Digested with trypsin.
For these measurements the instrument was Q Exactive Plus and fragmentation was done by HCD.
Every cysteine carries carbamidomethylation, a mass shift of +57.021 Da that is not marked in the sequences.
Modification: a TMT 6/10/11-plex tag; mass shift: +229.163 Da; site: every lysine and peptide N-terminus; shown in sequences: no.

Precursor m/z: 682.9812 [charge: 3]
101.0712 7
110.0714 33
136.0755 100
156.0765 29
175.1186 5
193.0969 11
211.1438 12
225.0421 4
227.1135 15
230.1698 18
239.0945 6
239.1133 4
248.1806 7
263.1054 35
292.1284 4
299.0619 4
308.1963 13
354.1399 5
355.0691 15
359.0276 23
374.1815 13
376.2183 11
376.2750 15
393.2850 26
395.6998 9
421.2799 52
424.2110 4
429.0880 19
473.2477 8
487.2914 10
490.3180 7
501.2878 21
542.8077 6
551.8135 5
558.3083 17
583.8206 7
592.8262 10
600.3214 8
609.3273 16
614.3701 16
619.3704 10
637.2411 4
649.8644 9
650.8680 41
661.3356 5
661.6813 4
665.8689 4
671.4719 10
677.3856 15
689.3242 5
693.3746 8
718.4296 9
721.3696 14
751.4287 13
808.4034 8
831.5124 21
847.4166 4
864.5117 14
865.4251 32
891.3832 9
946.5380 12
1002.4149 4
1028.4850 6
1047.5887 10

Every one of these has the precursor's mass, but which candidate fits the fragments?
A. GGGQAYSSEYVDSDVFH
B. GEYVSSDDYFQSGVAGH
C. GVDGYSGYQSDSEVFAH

Choice C, GVDGYSGYQSDSEVFAH.

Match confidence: high, 99%
Peak assignments:
mz,ion
136.0755,imm Y
110.0714,imm H
865.4251,b7
156.0765,y1
501.2878,b3
230.1698,intact tag
558.3083,b4
227.1135,y2
721.3696,b5
374.1815,y3
891.3832,y8
808.4034,b6
473.2477,y4
693.3746,a5
101.0712,imm Q
1028.4850,b8
689.3242,y6
1002.4149,y9-NH3
847.4166,b7-H2O